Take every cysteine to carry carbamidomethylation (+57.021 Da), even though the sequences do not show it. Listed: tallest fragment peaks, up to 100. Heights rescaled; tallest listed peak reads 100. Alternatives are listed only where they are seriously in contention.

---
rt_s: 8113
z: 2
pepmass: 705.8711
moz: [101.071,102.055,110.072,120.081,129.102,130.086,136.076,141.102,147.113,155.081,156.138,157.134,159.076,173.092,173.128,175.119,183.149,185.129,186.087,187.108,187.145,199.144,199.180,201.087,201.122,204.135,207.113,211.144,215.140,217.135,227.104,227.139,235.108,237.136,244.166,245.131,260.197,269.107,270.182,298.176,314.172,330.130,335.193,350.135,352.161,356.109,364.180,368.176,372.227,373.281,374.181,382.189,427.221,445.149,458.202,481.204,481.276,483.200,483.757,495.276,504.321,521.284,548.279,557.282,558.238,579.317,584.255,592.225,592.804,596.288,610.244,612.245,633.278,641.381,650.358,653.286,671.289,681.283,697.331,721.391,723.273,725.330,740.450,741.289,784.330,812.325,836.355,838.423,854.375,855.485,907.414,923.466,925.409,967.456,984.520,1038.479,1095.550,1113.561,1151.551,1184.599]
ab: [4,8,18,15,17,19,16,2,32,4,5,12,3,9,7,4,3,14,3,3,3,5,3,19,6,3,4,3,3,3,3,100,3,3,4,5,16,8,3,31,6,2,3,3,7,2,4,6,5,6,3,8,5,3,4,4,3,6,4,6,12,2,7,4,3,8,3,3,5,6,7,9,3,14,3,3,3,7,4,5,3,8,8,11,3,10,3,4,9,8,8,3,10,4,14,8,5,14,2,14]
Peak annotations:
| m/z | ion |
|---|---|
| 147.113 | y_1 +K |
| 260.197 | y_2 +I |
| 373.281 | y_3 +I |
| 504.321 | y_4 +M |
| 641.381 | y_5 +H |
| 740.450 | y_6 +V |
| 855.485 | y_7 +D |
| 984.520 | y_8 +E |
| 1113.561 | y_9 +E |
| 557.282 | y_9 2+ |
| 1184.599 | y_10 +A |
| 592.804 | y_10 2+ |
| 227.139 | b_2 +[+42.0106]-AL |
| 298.176 | b_3 +A |
| 427.221 | b_4 +E |
| 671.289 | b_6 +ED |
| 907.414 | b_8 +VH |
| 1151.551 | b_10 +MI |
| 129.102 | y_1-H2O |
| 130.086 | y_1-NH3 |
| 483.757 | y_8-H2O 2+ |
| 1095.550 | y_9-H2O |
| 548.279 | y_9-H2O 2+ |
| 199.144 | a_2 |
| 270.182 | a_3 |
| 157.134 | int LA-CO |
| 173.092 | int AE-CO |
| 185.129 | int LA |
| 201.087 | int AE |
| 237.136 | int VH |
| 245.131 | int MI |
| 269.107 | int HM |
| 314.172 | int LAE |
| 330.130 | int AEE |
| 352.161 | int DVH |
| 368.176 | int VHM |
| 382.189 | int HMI |
| 481.204 | int EDVH |
| 483.200 | int DVHM |
| 495.276 | int HMII |
| 102.055 | imm E |
| 110.072 | imm H |
Possible peptides:
* [+42.0106]-ALAEEDVHMIIK (0.99)
Modifications: acetylation on the N-terminus | Monoisotopic mass: 1409.7225 Da | Mass error: +3.7 ppm | Share of listed intensity explained: 64% | Backbone bonds with an ion: 10 of 11 | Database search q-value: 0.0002 | Protein: DYnein Light chain (Tctex type) (dylt-1, Q19416) | Location: 2-13 | Taxon: Caenorhabditis elegans | Residues whose order the peaks leave open: A1-L2

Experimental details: Species listed for the study: Caenorhabditis elegans and Homo sapiens. Peptides were produced with trypsin as the protease. Measured on Q Exactive HF (HCD).